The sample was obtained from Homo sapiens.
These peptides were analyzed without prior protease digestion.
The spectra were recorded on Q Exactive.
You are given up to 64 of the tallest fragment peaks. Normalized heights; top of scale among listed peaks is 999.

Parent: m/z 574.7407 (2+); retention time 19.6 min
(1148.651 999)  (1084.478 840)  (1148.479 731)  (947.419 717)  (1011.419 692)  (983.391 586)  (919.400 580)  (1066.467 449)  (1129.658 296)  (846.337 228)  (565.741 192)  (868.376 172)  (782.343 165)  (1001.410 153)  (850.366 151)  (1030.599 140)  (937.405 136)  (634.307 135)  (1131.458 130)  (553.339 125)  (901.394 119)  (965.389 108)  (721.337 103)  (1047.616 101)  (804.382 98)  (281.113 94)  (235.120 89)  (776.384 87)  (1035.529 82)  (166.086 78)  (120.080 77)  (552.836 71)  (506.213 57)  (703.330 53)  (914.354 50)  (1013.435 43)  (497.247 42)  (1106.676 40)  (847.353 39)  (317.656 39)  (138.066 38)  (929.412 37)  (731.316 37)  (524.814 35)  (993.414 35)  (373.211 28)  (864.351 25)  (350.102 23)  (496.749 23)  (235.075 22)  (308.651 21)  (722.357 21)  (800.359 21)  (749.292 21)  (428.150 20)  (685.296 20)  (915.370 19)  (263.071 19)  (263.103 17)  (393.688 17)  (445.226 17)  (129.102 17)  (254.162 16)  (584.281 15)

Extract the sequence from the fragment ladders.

Precursor m/z 574.7407, charge 2+, neutral mass 1147.467 Da.

The y ladder begins at 19.018 (water plus a proton) and is read from the C-terminus:
y1 166.086: +147.068 = F
y2 281.113: +115.027 = D
y3 428.150: +147.037 = M(+15.99)
y ion 1011.419: +583.269 = a stretch that the mass alone does not identify
Mass difference, last y ion to MH+: 137.06 = H

b fragments, read from the N-terminus, starting with one proton (1.007):
b2 235.120: +234.113 = a gap, perhaps A + Y, or F + S, or H + P
b ion 634.307: +399.187 = a stretch that the mass alone does not identify
b ion 721.337: +87.030 = S
b ion 868.376: +147.039 = M(+15.99)
b ion 983.391: +115.015 = D
From the final b ion to the full peptide (MH+, water subtracted): 147.07 = F

From b 235.120, y 1011.419 and the neutral mass: 97.06 = P

Result: HP<gap 399.187>SM[+15.9949]DF, incomplete where a mass is shown.

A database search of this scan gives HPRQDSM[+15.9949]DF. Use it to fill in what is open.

399.187 = RQD (calculated 399.187)
Total: 1147.472 Da calculated, 1147.467 Da from the precursor.

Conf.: very high, 99%
Fragment assignments: 1148.479: prec; 947.419: y8-64; 1011.419: y8; 983.391: b8; 919.400: b8-64; 565.741: prec-18^2+; 868.376: b7; 850.366: b7-18; 634.307: b5; 965.389: b8-18; 721.337: b6; 281.113: y2; 235.120: b2; 166.086: y1; 120.080: immonium F; 506.213: y8^2+; 703.330: b6-18; 497.247: internal PRQD; 317.656: b5^2+; 731.316: internal PRQDSM[+15.9949]; 993.414: y8-18; 373.211: b3-18; 350.102: internal DSM[+15.9949]; 308.651: b5-18^2+; 428.150: y3; 263.103: y2-18; 584.281: internal PRQDS